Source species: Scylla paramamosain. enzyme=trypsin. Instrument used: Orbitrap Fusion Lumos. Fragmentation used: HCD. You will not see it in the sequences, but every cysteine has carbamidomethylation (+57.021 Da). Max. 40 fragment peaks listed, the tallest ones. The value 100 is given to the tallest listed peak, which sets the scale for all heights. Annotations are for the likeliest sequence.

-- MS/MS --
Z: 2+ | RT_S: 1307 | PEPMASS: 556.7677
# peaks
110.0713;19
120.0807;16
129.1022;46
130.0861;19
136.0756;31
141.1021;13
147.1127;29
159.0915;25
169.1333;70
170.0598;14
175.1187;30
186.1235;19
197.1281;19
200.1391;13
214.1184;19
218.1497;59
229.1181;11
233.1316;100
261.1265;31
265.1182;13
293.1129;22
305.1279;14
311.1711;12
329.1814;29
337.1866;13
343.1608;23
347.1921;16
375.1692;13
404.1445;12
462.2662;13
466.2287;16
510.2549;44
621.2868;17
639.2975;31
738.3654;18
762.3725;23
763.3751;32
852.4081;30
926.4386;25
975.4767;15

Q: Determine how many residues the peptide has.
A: Residues: 9.

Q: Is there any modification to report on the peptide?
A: Reportable modification: yes; oxidation on M1.

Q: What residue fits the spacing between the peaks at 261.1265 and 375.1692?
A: Observed difference: 114.0427. Matching residue: asparagine (N). Residue mass: 114.0429.

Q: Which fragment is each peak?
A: 233.1316 = a2, 218.1497 = y2, 129.1022 = y1-H2O, 510.2549 = y4, 136.0756 = imm(Y), 261.1265 = b2, 639.2975 = y5, 852.4081 = y7, 329.1814 = y3-H2O, 147.1127 = y1, 343.1608 = NVE internal, 293.1129 = EY internal, 214.1184 = NV internal, 197.1281 = b2-CH4SO, 130.0861 = y1-NH3, 186.1235 = NV-CO internal, 738.3654 = y6, 621.2868 = y5-H2O, 347.1921 = y3, 375.1692 = b3, 265.1182 = EY-CO internal, 200.1391 = y2-H2O, 311.1711 = b3-CH4SO, 229.1181 = VE internal

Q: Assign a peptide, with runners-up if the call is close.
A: M[Oxidation]LNVEYEAK
Probability: 99%

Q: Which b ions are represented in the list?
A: b2 and b3.

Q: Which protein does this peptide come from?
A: Uncharacterized protein (O3P69_005638, A0AAW0U8J3), residues 26 to 34.